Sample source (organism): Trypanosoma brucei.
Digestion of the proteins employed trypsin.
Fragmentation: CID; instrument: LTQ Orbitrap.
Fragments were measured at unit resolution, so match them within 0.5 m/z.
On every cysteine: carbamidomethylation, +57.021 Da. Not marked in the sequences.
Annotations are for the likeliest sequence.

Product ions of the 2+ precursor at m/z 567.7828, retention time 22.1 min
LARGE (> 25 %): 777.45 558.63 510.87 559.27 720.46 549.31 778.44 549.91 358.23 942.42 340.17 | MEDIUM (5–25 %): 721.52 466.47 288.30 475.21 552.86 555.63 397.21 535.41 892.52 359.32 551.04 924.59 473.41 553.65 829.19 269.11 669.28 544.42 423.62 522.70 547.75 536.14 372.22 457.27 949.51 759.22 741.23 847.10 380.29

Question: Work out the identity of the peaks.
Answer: 288.30 y2+, 359.32 y3+, 720.46 y6+, 777.45 y7+, 892.52 y8+, 949.51 y9+, 475.21 y9++, 510.87 y10++, 358.23 b5+, 340.17 b5-H2O+, 397.21 b6-H2O+, 942.42 b11-H2O+, 558.63 precursor-H2O++, 721.52 y6+ isotope, 778.44 y7+ isotope

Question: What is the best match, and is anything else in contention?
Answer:
- GGAGDGPTYALR, 0.99

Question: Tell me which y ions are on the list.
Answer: y2, y3, y6, y7, y8, y9 and y10.

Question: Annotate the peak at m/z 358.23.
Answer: The signal at m/z 358.23 corresponds to b5+, namely the first 5 residues (GGAGD), charge 1+.